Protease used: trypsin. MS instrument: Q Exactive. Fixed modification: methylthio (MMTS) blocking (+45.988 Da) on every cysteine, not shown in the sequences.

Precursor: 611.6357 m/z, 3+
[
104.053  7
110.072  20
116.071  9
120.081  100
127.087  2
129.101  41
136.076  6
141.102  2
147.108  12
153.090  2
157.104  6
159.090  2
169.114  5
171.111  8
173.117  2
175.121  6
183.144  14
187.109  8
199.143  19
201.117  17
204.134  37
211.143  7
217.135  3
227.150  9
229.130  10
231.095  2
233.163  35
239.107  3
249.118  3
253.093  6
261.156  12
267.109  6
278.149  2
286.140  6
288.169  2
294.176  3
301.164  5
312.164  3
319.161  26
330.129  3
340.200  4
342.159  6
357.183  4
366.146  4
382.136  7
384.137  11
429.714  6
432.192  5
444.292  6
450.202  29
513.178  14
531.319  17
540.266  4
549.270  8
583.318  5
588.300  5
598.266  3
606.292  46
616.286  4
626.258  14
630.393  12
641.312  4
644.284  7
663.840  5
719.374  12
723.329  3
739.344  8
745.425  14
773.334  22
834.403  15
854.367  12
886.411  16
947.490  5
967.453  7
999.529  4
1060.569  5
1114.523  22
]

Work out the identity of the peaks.
204.134 y2 +GK | 319.161 y3 +D | 450.202 y4 +M | 549.270 y5 +V | 606.292 y6 +G | 719.374 y7 +I | 834.403 y8 +D | 947.490 y9 +L | 1060.569 y10 +L | 663.840 y12++ +HE | 644.284 b5 | 773.334 b6 +E | 886.411 b7 +L | 1114.523 b9 +LD | 129.101 y1-H2O | 187.109 y2-NH3 | 432.192 y4-H2O | 233.163 a2 | 616.286 a5 | 253.093 internal-DH | 267.109 internal-HE | 286.140 internal-DIG | 382.136 internal-DHE | 513.178 internal-MDHE | 104.053 immonium M | 110.072 immonium H | 120.081 immonium F

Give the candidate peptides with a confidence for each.
FLMDHELLDIGVMDGK [near certain, 99%]